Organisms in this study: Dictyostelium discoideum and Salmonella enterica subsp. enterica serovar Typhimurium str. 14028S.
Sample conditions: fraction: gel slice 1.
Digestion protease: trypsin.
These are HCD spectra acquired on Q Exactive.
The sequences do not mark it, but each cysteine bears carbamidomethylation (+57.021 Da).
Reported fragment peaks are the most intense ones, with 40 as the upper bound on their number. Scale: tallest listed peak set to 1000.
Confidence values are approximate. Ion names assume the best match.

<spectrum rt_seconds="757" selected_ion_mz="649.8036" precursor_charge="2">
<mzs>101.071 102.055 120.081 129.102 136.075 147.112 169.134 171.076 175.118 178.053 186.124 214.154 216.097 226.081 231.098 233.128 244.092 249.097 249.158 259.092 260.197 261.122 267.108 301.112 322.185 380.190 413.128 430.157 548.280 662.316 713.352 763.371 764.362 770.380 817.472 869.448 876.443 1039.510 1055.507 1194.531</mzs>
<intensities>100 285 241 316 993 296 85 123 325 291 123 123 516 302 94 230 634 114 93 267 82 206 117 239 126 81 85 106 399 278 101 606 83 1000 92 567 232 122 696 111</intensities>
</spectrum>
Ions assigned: 770.380 [y(6)] | 136.075 [Imm-Y] | 1055.507 [y(9)] | 244.092 [b(2)] | 869.448 [y(7)] | 216.097 [a(2)] | 548.280 [y(4)-H2O] | 175.118 [y(1)] | 226.081 [b(2)-H2O] | 102.055 [Imm-E] | 120.081 [Imm-F] | 301.112 [b(3)] | 430.157 [b(4)] | 713.352 [y(5)] | 413.128 [b(4)-NH3]
What it could be:
1. NEGEVGFEVYR, secure
Formula: C57H83N15O20
Calculated monoisotopic mass: 1297.5939 Da
Source protein: ABC transporter C family member 2 (abcC2, Q54VJ0)
Measured neutral mass: 1297.593 Da
Order taken from the database: N1-E2, F7-Y10